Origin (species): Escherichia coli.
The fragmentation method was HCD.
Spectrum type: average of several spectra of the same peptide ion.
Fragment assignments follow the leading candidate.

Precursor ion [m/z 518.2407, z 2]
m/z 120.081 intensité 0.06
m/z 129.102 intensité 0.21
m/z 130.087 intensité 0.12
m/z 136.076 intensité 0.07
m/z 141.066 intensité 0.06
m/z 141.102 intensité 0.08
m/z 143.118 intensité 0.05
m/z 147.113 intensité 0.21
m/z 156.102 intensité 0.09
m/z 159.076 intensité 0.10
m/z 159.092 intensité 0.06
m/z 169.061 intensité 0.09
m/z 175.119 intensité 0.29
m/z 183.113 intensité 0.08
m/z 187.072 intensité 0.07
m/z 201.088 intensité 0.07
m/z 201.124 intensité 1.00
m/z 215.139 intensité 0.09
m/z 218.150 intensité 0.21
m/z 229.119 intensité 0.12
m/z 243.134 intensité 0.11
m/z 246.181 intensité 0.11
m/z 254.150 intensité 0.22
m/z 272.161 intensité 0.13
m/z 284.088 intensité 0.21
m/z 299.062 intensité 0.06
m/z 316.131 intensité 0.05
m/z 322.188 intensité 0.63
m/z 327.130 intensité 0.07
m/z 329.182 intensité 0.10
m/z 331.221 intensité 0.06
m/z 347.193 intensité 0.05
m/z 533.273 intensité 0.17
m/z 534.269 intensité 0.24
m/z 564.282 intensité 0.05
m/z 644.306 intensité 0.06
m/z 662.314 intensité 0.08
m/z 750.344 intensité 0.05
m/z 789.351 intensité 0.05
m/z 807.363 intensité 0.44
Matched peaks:
175.12 y1
322.19 y2
534.27 y4
750.34 y6
807.36 y7
229.12 b2
789.35 y7-H2O
201.12 a2
120.08 imm F
Ranking:
1) DIGSEPDFR	very high, 99%
PTMs: none
Formula: C44H66N12O17
Calculated monoisotopic mass: 1034.4669 Da
From protein: Dipeptide and tripeptide permease B (dtpB, P36837)
Organism: Escherichia coli
Order not shown by the fragments: D1-I2, S4-E5, P6-D7